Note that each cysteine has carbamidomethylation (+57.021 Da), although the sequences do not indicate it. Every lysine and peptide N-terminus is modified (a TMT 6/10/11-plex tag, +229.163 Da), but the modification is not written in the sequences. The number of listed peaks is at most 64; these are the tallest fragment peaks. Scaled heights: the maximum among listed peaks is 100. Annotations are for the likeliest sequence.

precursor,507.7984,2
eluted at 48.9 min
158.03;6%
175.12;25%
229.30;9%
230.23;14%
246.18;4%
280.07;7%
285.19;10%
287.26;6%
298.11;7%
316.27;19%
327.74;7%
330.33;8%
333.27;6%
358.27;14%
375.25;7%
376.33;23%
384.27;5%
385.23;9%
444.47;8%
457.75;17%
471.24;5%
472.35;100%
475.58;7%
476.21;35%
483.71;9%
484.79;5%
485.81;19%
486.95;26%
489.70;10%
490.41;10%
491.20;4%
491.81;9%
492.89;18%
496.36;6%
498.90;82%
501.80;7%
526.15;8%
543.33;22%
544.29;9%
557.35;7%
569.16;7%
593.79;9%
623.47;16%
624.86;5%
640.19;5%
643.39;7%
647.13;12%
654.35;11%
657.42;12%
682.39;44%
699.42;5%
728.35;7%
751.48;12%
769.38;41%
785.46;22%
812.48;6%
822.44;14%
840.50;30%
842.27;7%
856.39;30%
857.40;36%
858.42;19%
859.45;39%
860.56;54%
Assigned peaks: 472.35 = b3 | 498.90 = precursor-H2O²⁺ | 682.39 = b5 | 769.38 = b6 | 840.50 = b7 | 175.12 = y1 | 543.33 = y5 | 358.27 = b2 | 822.44 = b7-H2O | 657.42 = y6 | 751.48 = b6-H2O | 544.29 = y5 isotope | 330.33 = a2 | 728.35 = y7 | 333.27 = y3 | 287.26 = b1 | 812.48 = a7 | 158.03 = y1-NH3 | 246.18 = y2
Assignment: GANPLSAR
Probability: 99%
Other candidates: -
Molecular formula: C40[13C]4H76N13[15N]O13
Calculated mass: 1013.5821 Da
Backbone bonds with an ion: 6 of 7
From protein: rRNA-processing protein PIN domain protein (PAPYR_10415, A0ABQ8UBQ0)
Protein's organism: Paratrimastix pyriformis

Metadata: The sample was taken from Paratrimastix pyriformis. Proteolysis was carried out with trypsin. Setup: Orbitrap Fusion, CID. Fragment masses are of low resolution, good to about 0.5 m/z.